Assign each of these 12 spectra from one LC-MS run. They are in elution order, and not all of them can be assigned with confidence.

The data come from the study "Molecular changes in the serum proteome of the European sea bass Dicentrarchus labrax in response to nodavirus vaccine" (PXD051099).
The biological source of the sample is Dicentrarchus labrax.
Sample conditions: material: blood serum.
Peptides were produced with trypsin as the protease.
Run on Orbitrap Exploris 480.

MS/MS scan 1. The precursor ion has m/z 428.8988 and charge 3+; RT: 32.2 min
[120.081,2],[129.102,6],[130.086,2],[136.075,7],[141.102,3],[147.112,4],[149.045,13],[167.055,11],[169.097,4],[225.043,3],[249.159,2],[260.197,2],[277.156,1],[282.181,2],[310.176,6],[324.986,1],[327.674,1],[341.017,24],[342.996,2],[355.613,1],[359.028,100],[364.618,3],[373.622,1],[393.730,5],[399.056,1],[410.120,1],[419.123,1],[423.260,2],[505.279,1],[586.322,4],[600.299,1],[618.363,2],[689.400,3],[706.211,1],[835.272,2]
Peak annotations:
147.112: y1
310.176: y2
423.260: y3
586.322: y4
600.299: b5
129.102: y1-H2O
130.086: y1-NH3
136.075: imm. Y
Likeliest peptide: IKDDQVYIYK
Match confidence: highly likely
Molecular formula: C60H93N13O18
Calculated monoisotopic mass: 1283.6762 Da
Mass error: -1.2 ppm
Explained intensity: 14%
Residues whose order the peaks leave open: I1-Q5

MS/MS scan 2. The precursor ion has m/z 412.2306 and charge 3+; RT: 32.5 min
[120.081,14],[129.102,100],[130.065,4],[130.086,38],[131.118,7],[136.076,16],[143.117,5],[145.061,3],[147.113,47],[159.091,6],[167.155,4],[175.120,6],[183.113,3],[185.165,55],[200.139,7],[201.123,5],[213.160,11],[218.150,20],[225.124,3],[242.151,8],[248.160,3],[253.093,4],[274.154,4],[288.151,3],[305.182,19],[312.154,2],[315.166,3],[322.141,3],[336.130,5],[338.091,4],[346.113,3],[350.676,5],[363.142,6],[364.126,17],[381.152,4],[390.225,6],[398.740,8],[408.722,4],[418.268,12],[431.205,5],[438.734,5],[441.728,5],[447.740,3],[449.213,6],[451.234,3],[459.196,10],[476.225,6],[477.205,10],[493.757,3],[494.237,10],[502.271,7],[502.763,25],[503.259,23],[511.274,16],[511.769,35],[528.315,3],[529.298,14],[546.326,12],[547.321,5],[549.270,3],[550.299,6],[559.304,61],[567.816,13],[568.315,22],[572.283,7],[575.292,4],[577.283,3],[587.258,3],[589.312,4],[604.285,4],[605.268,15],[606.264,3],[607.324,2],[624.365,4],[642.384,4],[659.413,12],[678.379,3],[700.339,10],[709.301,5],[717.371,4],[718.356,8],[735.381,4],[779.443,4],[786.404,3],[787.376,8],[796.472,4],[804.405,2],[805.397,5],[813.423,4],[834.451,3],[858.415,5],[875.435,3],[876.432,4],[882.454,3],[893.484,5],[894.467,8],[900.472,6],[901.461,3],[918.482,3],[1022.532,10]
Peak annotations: none made
Likeliest peptide: unknown

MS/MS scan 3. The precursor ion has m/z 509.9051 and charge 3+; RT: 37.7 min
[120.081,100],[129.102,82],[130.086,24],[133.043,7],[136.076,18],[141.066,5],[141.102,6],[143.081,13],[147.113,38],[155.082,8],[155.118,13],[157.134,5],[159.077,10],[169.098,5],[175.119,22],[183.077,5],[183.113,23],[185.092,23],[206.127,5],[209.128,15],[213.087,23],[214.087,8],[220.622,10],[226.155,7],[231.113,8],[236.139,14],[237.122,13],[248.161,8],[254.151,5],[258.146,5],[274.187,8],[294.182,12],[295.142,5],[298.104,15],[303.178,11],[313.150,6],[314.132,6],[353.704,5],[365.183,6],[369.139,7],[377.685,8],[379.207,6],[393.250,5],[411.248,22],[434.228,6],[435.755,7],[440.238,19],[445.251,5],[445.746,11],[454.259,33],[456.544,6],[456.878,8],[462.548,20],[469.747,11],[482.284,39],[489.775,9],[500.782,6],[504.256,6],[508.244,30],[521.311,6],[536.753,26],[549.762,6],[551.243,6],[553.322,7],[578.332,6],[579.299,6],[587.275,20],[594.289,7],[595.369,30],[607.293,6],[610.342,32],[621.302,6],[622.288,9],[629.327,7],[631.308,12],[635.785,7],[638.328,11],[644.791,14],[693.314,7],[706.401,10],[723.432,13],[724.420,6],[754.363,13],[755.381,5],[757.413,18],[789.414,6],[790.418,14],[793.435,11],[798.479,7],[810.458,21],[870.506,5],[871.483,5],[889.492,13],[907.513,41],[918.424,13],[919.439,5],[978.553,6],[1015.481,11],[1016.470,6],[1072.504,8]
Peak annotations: none made
Likeliest peptide: no reliable match

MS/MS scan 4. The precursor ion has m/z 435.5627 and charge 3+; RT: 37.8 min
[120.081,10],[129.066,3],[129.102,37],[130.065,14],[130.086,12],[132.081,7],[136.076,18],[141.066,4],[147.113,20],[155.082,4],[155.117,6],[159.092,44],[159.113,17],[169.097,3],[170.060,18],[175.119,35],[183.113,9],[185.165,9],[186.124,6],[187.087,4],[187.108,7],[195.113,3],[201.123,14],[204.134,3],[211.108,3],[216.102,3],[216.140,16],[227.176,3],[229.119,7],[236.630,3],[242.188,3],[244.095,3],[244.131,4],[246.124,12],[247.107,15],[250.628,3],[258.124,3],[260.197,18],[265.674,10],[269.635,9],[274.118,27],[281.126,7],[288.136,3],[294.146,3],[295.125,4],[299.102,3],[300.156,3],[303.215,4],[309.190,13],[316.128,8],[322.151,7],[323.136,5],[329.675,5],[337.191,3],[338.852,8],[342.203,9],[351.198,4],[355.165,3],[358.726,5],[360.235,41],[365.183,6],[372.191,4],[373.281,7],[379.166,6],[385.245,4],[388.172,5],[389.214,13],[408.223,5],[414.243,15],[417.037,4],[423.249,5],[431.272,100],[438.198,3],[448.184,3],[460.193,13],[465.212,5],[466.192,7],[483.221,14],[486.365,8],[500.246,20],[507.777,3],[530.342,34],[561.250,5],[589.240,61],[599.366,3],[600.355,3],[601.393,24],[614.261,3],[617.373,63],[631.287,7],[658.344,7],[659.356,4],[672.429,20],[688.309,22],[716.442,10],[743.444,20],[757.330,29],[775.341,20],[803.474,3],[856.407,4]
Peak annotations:
175.119: y1
303.215: y2
360.235: y3
431.272: y4
216.140: y4 2+
530.342: y5
265.674: y5 2+
617.373: y6
309.190: y6 2+
716.442: y7
358.726: y7 2+
414.243: y8 2+
589.240: b4
688.309: b5
775.341: b6
599.366: y6-H2O
274.118: b2-H2O
460.193: b3-H2O
757.330: b6-H2O
856.407: b7-H2O
561.250: a4
129.066: int. AG
159.113: int. VS-CO
169.097: int. VS-H2O
183.113: int. E(-h2o)V-CO
186.124: int. GK
187.108: int. VS
211.108: int. E(-h2o)V
136.076: imm. Y
159.092: imm. W
Likeliest peptide: QYWE(-h2o)VSVAGKR
Match confidence: more likely than not

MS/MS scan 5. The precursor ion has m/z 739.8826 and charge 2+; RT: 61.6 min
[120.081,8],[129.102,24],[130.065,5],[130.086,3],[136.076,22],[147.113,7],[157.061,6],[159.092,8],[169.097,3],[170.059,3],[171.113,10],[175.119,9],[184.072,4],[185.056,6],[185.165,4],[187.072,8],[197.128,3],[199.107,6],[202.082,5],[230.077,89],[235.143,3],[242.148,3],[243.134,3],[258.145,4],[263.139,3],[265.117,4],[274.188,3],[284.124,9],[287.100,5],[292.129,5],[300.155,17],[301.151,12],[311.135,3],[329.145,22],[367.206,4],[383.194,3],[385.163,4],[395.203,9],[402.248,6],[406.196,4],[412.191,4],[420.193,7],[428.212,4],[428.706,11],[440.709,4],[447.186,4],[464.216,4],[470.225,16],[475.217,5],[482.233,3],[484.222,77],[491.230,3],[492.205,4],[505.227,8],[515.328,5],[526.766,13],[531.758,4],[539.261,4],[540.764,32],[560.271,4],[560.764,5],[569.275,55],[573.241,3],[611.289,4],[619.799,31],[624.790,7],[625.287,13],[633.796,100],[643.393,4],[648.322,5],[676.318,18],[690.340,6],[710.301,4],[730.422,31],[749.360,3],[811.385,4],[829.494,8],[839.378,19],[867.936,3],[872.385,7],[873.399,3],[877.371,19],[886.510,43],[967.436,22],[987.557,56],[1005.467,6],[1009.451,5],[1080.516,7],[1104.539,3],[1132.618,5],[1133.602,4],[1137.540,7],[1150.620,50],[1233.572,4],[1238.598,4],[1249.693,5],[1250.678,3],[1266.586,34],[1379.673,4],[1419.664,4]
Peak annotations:
175.119: y1
274.188: y2
402.248: y3
515.328: y4
643.393: y5
730.422: y6
829.494: y7
886.510: y8
987.557: y9
1150.620: y10
1249.693: y11
230.077: b2
329.145: b3
492.205: b4
1132.618: y10-H2O
1133.602: y10-NH3
311.135: b3-H2O
202.082: a2
301.151: a3
464.216: a4
258.145: int. TGV
136.076: imm. Y
Likeliest peptide: NN(deam)VYTGVSQIQVR
Match confidence: more likely than not
Lower-ranked matches: N(deam)NVYTGVSQIQVR (less likely)
The doubt is over which residue is modified.

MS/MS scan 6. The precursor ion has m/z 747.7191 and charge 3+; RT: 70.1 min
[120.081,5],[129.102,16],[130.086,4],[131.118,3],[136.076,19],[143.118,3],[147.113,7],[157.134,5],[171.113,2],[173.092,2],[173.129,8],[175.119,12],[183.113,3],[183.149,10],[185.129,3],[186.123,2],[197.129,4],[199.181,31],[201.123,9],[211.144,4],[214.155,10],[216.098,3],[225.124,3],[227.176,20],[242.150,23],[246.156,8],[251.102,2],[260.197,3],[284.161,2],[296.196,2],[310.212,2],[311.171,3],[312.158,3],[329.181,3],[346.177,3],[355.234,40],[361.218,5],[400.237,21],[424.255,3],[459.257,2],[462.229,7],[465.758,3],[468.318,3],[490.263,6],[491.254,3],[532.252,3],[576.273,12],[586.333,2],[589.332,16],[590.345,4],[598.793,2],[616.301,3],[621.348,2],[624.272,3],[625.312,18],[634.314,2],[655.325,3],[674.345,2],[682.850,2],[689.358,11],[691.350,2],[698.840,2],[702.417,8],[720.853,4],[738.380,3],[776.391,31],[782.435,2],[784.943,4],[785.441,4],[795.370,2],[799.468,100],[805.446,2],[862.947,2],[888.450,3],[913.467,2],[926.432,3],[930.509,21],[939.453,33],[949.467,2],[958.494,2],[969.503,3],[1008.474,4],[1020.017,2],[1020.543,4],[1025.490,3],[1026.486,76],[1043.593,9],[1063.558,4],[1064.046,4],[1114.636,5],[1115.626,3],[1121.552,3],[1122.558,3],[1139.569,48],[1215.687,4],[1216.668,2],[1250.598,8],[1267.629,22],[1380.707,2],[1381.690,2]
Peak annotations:
175.119: y1
361.218: y3
490.263: y4
589.332: y5
702.417: y6
799.468: y7
400.237: y7 2+
930.509: y8
465.758: y8 2+
1043.593: y9
1114.636: y10
1215.687: y11
913.467: y16 2+
201.123: b2
782.435: y7-NH3
183.113: b2-H2O
284.161: b3-H2O
173.129: a2
310.212: int. PIV
Likeliest peptide: ISTNVEETKTALMPIVESVR, carrying an aluminium ion in place of three protons (+23.958 Da) at an undetermined site
Match confidence: highly likely

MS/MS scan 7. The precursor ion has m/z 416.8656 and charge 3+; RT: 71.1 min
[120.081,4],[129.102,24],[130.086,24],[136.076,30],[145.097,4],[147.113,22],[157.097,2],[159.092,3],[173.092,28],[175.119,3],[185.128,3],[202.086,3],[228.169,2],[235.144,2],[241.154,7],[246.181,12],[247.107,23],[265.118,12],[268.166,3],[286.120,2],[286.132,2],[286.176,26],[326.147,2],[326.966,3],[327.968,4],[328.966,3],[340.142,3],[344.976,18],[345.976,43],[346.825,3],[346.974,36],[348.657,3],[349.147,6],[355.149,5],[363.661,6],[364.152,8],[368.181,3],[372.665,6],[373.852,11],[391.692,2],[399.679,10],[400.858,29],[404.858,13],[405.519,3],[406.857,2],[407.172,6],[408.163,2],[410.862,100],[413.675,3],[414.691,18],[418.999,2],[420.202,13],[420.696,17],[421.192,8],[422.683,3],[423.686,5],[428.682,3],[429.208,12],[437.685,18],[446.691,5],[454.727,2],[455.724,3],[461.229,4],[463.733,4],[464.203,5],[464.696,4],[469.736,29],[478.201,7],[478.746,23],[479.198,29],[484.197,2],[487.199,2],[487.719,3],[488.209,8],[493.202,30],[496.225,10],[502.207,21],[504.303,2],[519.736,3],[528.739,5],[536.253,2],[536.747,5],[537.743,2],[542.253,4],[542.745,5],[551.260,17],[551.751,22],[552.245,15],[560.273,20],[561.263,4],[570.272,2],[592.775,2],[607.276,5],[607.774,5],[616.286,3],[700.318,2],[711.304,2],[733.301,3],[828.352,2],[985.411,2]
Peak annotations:
147.113: y1
246.181: y2
372.665: y6 2+
429.208: y7 2+
478.746: y8 2+
560.273: y9 2+
373.852: y9 3+
129.102: y1-H2O
130.086: y1-NH3
228.169: y2-H2O
363.661: y6-H2O 2+
364.152: y6-NH3 2+
420.202: y7-H2O 2+
420.696: y7-NH3 2+
469.736: y8-H2O 2+
265.118: a2
410.862: precursor-H2O 3+
120.081: imm. F
136.076: imm. Y
Likeliest peptide: EYVLPSFEVK, carrying a calcium ion in place of two protons (+37.947 Da) at an undetermined site
Match confidence: highly likely

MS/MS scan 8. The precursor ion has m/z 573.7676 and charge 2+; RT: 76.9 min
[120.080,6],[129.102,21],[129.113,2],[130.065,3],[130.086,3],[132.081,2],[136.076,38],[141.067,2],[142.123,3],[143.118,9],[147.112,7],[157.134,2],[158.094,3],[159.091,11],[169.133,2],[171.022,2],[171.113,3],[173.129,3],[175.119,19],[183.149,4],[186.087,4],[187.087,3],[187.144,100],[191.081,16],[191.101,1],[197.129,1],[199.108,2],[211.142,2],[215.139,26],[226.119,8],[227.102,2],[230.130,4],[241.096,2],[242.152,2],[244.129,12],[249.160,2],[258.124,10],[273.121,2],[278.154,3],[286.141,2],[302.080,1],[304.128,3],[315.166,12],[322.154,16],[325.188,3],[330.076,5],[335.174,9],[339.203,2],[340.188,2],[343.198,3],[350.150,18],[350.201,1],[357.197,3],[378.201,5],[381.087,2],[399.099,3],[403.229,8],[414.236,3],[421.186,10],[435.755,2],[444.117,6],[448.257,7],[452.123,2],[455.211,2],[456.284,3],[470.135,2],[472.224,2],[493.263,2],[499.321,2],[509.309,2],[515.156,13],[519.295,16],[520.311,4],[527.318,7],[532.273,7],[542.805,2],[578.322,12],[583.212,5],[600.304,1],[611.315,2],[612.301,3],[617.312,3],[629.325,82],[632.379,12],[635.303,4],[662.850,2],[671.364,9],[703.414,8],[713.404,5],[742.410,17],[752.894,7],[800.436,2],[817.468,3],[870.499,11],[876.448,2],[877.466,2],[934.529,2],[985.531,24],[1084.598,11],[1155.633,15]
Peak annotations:
147.112: y1
278.154: y2
335.174: y3
448.257: y4
519.295: y5
632.379: y6
703.414: y7
330.076: b3
444.117: b4
515.156: b5
129.102: y1-H2O
130.086: y1-NH3
800.436: y8-NH3
493.263: y10-H2O 2+
302.080: a3
Likeliest peptide: C(pyrocam)DANALALGMK
Match confidence: more likely than not

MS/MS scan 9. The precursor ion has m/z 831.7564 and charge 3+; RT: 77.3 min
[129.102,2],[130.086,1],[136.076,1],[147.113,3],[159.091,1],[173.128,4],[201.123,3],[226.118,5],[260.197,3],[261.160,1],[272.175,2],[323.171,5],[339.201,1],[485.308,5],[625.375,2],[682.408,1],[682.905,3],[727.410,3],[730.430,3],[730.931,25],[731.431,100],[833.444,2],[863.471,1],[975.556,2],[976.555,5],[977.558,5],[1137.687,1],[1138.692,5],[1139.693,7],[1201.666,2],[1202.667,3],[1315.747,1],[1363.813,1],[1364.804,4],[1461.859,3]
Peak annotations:
727.410: y6
272.175: a2
159.091: imm. W
Likeliest peptide: WIMTAAHVLQEN(deam)GNTVPNEVLR
Match confidence: less likely
Lower-ranked matches: WIMTAAHVLQENGN(deam)TVPNEVLR (less likely)
The doubt is over which residue is modified.

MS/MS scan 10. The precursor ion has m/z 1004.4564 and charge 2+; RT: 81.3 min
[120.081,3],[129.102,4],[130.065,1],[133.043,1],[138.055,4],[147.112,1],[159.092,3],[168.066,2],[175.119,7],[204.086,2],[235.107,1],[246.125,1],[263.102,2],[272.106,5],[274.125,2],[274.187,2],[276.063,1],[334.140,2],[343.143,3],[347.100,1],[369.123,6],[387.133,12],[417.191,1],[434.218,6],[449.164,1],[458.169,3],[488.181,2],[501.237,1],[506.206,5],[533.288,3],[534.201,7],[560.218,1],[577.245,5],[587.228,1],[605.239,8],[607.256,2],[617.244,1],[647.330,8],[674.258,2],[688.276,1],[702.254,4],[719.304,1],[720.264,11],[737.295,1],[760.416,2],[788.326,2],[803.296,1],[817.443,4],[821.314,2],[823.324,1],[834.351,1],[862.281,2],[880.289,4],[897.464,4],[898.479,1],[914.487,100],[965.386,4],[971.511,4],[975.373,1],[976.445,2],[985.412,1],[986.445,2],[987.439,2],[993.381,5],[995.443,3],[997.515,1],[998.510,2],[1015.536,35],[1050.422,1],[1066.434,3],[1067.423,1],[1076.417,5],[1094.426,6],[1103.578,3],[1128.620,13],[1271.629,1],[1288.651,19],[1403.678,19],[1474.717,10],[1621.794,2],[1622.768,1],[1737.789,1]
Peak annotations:
175.119: y1
274.187: y2
434.218: y3
533.288: y4
647.330: y5
760.416: y6
817.443: y7
914.487: y8
1015.536: y9
1128.620: y10
1288.651: y11
1403.678: y12
1474.717: y13
1621.794: y14
272.106: b2
387.133: b3
534.201: b4
605.239: b5
720.264: b6
880.289: b7
993.381: b8
1094.426: b9
417.191: y3-NH3
897.464: y8-NH3
998.510: y9-NH3
1271.629: y11-NH3
369.123: b3-H2O
587.228: b5-H2O
702.254: b6-H2O
862.281: b7-H2O
975.373: b8-H2O
1076.417: b9-H2O
506.206: a4
577.245: a5
965.386: a8
1066.434: a9
235.107: int. DF-CO
246.125: int. C(cam)L-CO
263.102: int. DF
274.125: int. C(cam)L
276.063: int. DC(cam)
334.140: int. DFA
347.100: int. ADC(cam)
449.164: int. DFAD
120.081: imm. F
133.043: imm. C(cam)
Likeliest peptide: C(pyrocam)KDFADC(cam)LTPGLNVC(cam)VR
Match confidence: more likely than not

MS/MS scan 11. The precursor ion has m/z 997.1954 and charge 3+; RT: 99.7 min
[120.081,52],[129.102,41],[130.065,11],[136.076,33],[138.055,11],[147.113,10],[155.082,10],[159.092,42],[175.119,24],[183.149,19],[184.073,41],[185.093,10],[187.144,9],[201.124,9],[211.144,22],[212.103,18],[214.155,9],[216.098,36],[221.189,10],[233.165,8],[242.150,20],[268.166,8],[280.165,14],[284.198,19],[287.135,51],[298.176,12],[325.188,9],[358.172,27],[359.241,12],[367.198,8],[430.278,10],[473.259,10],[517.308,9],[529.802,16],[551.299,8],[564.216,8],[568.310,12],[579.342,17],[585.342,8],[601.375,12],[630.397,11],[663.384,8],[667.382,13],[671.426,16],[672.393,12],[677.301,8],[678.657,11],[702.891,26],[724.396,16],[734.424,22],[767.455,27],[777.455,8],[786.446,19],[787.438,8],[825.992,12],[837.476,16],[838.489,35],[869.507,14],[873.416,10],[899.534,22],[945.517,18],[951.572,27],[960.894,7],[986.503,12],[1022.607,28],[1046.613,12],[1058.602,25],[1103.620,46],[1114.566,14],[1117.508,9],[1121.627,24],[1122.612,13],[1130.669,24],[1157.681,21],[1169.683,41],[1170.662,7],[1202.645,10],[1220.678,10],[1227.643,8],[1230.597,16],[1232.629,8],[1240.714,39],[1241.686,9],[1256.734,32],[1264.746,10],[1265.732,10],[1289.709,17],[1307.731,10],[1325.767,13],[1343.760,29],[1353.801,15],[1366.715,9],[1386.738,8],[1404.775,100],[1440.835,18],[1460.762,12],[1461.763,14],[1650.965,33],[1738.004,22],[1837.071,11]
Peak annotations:
147.113: y1
724.396: y6
837.476: y7
1121.627: y10
1220.678: y11
1307.731: y12
1404.775: y13
702.891: y13 2+
216.098: b2
287.135: b3
358.172: b4
568.310: b6
667.382: b7
1117.508: b11
1230.597: b12
129.102: y1-H2O
1103.620: y10-H2O
1289.709: y12-H2O
1386.738: y13-H2O
1202.645: y22-NH3 2+
280.165: int. IPS-H2O
284.198: int. GLI
298.176: int. IPS
120.081: imm. F
Likeliest peptide: SQAAPLVDMM(ox)GLIQIPSVGNLITELSFK selected as M+1
Match confidence: about even
Lower-ranked matches: SQAAPLVDM(ox)MGLIQIPSVGNLITELSFK selected as M+1 (about even); SQAAPLVDM(ox)MGLIQ(deam)IPSVGNLITELSFK (less likely)

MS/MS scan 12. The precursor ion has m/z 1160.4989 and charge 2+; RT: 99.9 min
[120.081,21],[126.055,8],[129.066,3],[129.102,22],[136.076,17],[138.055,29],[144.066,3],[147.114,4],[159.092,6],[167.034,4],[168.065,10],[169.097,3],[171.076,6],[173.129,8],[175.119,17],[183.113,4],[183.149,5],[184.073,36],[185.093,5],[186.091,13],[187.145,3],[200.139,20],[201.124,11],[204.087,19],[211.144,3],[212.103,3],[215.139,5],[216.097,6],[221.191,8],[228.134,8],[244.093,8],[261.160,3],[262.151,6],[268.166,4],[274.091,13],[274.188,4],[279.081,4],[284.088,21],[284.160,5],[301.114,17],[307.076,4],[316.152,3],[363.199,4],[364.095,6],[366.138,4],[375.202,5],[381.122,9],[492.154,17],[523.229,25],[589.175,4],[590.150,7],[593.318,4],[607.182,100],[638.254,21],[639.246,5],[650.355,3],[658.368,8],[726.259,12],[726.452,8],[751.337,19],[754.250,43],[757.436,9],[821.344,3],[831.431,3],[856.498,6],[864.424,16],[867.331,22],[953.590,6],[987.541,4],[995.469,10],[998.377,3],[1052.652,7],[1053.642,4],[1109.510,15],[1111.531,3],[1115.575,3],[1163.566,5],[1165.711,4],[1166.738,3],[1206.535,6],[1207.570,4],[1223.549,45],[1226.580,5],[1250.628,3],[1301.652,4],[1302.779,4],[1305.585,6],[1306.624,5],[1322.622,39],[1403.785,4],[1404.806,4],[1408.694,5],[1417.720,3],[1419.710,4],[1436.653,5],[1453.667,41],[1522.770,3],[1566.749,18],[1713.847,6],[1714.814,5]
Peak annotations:
175.119: y1
262.151: y2
363.199: y3
523.229: y4
638.254: y5
751.337: y6
864.424: y7
995.469: y8
1109.510: y9
1223.549: y10
1322.622: y11
1453.667: y12
1566.749: y13
307.076: b2
364.095: b3
492.154: b4
607.182: b5
754.250: b6
867.331: b7
998.377: b8
1206.535: y10-NH3
1305.585: y11-NH3
589.175: b5-H2O
590.150: b5-NH3
279.081: a2
726.259: a6
216.097: int. QD-CO
244.093: int. QD
261.160: int. FL
301.114: int. GQD
120.081: imm. F
136.076: imm. Y
Likeliest peptide: C(pyrocam)YGQDFLMVNNMLLDC(cam)TSR
Match confidence: more likely than not